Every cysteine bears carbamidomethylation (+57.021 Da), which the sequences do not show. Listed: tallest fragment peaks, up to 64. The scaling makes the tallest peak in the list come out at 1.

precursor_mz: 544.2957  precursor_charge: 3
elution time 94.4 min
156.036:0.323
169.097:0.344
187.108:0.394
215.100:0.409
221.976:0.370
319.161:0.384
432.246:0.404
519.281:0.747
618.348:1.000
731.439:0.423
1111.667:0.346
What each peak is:
a2 187.108
b2 215.100
y3 319.161
y4 432.246
y5 519.281
y6 618.348
y7 731.439
Match: VDPTIIGGM[+15.9949]IVSIGDK [probable, 90%]
Error: +0.3 ppm | Matched intensity: 73% | Backbone bonds with an ion: 6 of 15 | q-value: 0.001 | Protein match: Oligomycin sensitivity conferral protein (RvY_00947-1, A0A1D1UIK7) | Protein positions: 185-200 | Stretches of unproven order: V1-D2, P3-M9, G14-K16

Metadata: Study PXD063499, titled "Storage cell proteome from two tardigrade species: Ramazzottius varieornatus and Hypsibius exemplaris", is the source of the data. Species in the dataset: Ramazzottius varieornatus and Hypsibius exemplaris. The sample: material: storage cells; treatment: starved 48 h. The protease here was trypsin. How were the spectra acquired? On Orbitrap Exploris 480, using HCD.